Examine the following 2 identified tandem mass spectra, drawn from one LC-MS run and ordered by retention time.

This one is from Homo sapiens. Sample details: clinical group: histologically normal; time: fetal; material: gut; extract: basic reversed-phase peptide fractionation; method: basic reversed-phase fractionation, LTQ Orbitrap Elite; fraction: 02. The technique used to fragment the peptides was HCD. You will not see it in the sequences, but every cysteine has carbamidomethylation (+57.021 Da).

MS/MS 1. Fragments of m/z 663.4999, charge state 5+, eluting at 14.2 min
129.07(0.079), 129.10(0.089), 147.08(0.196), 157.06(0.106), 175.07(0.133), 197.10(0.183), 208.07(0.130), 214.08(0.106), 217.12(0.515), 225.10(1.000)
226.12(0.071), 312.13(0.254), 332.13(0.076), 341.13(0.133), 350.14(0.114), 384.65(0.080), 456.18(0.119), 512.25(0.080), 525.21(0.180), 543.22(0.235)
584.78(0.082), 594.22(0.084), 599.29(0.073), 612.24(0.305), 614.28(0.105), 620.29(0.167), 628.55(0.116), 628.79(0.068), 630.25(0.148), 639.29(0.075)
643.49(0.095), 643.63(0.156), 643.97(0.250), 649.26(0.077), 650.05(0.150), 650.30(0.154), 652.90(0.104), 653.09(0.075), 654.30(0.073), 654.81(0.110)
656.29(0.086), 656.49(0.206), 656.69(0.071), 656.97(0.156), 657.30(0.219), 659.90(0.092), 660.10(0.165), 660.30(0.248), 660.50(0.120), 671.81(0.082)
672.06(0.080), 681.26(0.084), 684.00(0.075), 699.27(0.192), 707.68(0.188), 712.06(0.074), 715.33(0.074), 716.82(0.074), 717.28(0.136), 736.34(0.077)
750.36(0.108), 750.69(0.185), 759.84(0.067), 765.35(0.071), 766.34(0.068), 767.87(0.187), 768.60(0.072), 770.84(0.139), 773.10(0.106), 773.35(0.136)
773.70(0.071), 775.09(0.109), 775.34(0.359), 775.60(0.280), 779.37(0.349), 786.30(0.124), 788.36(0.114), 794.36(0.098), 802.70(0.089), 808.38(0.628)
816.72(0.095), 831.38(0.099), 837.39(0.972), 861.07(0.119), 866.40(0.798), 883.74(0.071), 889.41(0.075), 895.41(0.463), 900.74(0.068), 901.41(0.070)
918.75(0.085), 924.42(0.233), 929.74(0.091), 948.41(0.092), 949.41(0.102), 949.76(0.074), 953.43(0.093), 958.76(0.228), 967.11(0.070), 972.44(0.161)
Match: SHSSGSSSSSSSEAKDRDSGREQGPSREPHPT
Confidence: 90%
Not ruled out: none
Observed mass: 3312.463 Da
Assigned peaks: 225.10 b2 | 837.39 y23^3 | 866.40 y24^3 | 808.38 y22^3 | 217.12 y2 | 895.41 y25^3 | 779.37 y21^3 | 612.24 b7-H2O | 312.13 b3 | 660.30 precursor-NH3^5 iso1 | 543.22 b6 | 924.42 y26^3 | 147.08 SS-CO internal | 699.27 b8-H2O | 767.87 y14^2 | 750.69 y20^3 iso1 | 197.10 a2 | 525.21 b6-H2O | 660.10 precursor-NH3^5 | 972.44 y28^3 | 630.25 b7 | 717.28 b8 | 175.07 SS internal | 786.30 b9-H2O | 660.50 precursor-NH3^5 iso2 | 456.18 b5 | 350.14 b8-H2O^2 | 750.36 y20^3 | 157.06 SS-H2O internal | 953.43 y27^3 | 659.90 precursor-H2O^5 | 512.25 y14^3 | 226.12 y4^2

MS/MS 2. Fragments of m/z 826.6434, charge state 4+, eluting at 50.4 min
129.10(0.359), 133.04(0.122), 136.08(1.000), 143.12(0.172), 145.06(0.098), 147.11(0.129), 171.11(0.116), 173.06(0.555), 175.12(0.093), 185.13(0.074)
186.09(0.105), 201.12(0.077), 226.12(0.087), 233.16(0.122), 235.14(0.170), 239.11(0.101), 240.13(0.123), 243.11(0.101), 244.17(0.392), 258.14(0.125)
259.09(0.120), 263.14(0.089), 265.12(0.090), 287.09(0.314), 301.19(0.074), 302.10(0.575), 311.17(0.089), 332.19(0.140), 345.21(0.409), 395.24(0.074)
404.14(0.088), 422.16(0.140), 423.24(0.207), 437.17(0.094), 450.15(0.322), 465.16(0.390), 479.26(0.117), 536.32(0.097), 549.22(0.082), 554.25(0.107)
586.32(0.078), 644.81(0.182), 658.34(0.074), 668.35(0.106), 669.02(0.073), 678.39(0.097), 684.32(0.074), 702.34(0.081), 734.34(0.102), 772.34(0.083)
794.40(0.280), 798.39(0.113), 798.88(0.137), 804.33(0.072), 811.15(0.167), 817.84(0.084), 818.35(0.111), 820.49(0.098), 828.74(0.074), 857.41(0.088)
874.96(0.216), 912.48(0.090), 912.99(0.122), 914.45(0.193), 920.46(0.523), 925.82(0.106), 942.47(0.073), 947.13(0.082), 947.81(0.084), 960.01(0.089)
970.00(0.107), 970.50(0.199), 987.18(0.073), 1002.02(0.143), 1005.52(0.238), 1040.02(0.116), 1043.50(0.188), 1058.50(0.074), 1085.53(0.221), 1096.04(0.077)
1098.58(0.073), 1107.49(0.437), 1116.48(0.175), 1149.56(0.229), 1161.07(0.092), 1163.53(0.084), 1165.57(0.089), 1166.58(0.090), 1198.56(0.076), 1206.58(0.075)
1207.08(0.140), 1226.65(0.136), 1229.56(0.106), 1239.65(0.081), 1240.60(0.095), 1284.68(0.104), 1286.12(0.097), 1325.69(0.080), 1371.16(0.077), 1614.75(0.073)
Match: (carb)-EEYVGLSANQCAVPAKDRVDCGYPHVTPK
Confidence: 99%
Not ruled out: none
Observed mass: 3302.544 Da
Assigned peaks: 136.08 Y immonium | 302.10 b2 | 173.06 b1 | 920.46 y16^2 | 345.21 y3 | 244.17 y2 | 465.16 b3 | 129.10 y1-H2O | 1005.52 y18^2 | 1149.56 y20^2 | 1085.53 y19^2 | 970.50 y17^2 iso1 | 1207.08 y21^2 iso1 | 147.11 y1 | 258.14 GLS internal | 240.13 GLS-H2O internal | 133.04 C(cam) immonium | 970.00 y17^2 | 734.34 b6 | 145.06 a1 | 678.39 y6 | 437.17 a3 | 857.41 y23^3 | 947.13 y26^3 | 1206.58 y21^2 | 1058.50 y9